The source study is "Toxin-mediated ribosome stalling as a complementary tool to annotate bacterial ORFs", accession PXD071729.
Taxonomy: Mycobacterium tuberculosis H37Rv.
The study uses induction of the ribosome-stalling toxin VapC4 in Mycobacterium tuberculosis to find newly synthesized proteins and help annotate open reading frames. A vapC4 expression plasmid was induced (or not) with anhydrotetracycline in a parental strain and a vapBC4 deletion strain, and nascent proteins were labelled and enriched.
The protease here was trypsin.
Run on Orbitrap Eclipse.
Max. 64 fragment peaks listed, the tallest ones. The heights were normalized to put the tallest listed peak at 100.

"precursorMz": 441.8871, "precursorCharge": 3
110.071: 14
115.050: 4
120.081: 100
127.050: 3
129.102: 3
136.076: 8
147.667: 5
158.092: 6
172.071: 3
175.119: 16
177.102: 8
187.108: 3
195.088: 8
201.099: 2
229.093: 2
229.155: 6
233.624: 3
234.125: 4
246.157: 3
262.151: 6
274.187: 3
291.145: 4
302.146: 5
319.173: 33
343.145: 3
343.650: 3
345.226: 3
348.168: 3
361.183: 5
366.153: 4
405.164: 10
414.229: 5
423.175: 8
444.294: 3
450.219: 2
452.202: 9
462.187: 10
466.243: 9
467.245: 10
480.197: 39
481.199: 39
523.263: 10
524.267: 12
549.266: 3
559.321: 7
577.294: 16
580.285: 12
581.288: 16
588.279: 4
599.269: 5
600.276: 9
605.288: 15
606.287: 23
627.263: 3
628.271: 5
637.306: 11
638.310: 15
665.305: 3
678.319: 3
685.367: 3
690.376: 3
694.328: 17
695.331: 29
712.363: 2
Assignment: RPGMYIGSTGER
Assignment confidence: 0.90
Modifications: none
Molecular formula: C55H90N18O18S
Matched intensity: 15%
Cleavages seen: 5 of 11
Source protein: DNA gyrase subunit B (gyrB, P9WG45)
Stretches of unproven order: R1-Y5, S8-T9, G10-E11
Ions assigned:
110.071: 14 <?>
115.050: 4 <?>
120.081: 100 <?>
127.050: 3 <?>
129.102: 3 <?>
136.076: 8 <imm(Y)>
147.667: 5 <?>
158.092: 6 <y1-NH3>
172.071: 3 <?>
175.119: 16 <y1>
177.102: 8 <?>
187.108: 3 <?>
195.088: 8 <?>
201.099: 2 <?>
229.093: 2 <?>
229.155: 6 <?>
233.624: 3 <?>
234.125: 4 <?>
246.157: 3 <?>
262.151: 6 <?>
274.187: 3 <?>
291.145: 4 <?>
302.146: 5 <?>
319.173: 33 <?>
343.145: 3 <?>
343.650: 3 <?>
345.226: 3 <?>
348.168: 3 <?>
361.183: 5 <y3>
366.153: 4 <?>
405.164: 10 <?>
414.229: 5 <?>
423.175: 8 <?>
444.294: 3 <?>
450.219: 2 <?>
452.202: 9 <?>
462.187: 10 <?>
466.243: 9 <?>
467.245: 10 <?>
480.197: 39 <?>
481.199: 39 <?>
523.263: 10 <?>
524.267: 12 <?>
549.266: 3 <y5>
559.321: 7 <?>
577.294: 16 <a5>
580.285: 12 <?>
581.288: 16 <?>
588.279: 4 <y6-H2O>
599.269: 5 <?>
600.276: 9 <?>
605.288: 15 <b5>
606.287: 23 <y6>
627.263: 3 <?>
628.271: 5 <?>
637.306: 11 <?>
638.310: 15 <?>
665.305: 3 <?>
678.319: 3 <?>
685.367: 3 <?>
690.376: 3 <?>
694.328: 17 <?>
695.331: 29 <?>
712.363: 2 <?>
Probable co-eluting peptide: HGGGGGGFGGGGFGSR (3+, m/z 440.87): b2 195.088, y2 262.151, y3 319.173, b5 366.153, b6 423.175, y4 466.243, b7 480.197, y5 523.263, y6 580.285, b8 627.263, y7 637.306, y8 694.328